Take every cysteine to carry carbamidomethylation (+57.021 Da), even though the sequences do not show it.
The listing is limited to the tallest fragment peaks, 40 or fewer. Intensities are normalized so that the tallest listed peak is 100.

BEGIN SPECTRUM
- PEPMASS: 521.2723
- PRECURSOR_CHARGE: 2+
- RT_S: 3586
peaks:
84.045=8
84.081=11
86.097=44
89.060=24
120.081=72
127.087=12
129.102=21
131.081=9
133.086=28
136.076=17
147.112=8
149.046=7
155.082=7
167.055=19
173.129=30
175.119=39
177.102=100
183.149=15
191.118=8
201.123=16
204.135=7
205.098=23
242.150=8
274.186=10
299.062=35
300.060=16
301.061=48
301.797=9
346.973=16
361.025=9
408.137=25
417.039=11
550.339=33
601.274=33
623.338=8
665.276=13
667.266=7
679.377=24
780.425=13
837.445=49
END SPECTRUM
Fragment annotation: y1 at 175.119, y2 at 274.186, y4 at 550.339, y5 at 679.377, y6 at 780.425, y7 at 837.445, b2 at 205.098, a2 at 177.102, immonium E-H2O at 84.045, immonium L/I at 86.097, immonium F at 120.081, immonium Y at 136.076
Likeliest peptide: GFGTEYLVR [0.99]
Elemental formula: C48H72N12O14
Share of listed intensity explained: 48%
Protein's organism: Mus musculus
Neutral mass: 1040.530 Da
Cleavage: one end was not made by the enzyme

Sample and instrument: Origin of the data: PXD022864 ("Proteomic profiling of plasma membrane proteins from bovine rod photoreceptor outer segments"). The study's record names Bos taurus and Mus musculus. Recorded for this sample: material: retina serial section; section number: 1. Enzymatic digestion was performed using trypsin. The fragmentation method was HCD, and the measurements were made on Q Exactive HF.